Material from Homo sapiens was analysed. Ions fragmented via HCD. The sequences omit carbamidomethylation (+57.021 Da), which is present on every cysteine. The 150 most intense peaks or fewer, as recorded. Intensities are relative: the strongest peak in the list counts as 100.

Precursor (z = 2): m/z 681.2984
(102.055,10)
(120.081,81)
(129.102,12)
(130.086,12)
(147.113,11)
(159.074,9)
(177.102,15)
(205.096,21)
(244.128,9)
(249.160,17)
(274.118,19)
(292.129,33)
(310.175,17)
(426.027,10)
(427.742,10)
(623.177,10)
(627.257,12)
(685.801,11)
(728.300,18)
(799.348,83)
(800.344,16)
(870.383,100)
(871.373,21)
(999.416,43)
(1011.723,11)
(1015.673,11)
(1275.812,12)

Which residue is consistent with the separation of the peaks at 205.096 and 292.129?
The spacing comes out at 87.033. That corresponds to serine (S), residue mass 87.032.

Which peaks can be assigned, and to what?
- y1 +K, 147.113
- y2 +Y, 310.175
- y5 +SDD, 627.257
- y6 +T, 728.300
- y7 +A, 799.348
- y8 +A, 870.383
- y9 +E, 999.416
- b2 +FG, 205.096
- b3 +S, 292.129
- y1-H2O, 129.102
- y1-NH3, 130.086
- b3-H2O, 274.118
- a2, 177.102
- int SA, 159.074
- int AAT, 244.128
- immonium E, 102.055
- immonium F, 120.081

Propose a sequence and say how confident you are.
FGSAEAATSDDYK
Estimated confidence: 0.99

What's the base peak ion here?
The peak at m/z 870.383 belongs to y8, i.e. the last 8 residues (AATSDDYK), charge 1+.

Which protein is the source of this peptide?
Intelectin-1 (ITLN1, Q8WWA0), residues 123 to 135; it is shared, with other genes numbering 1.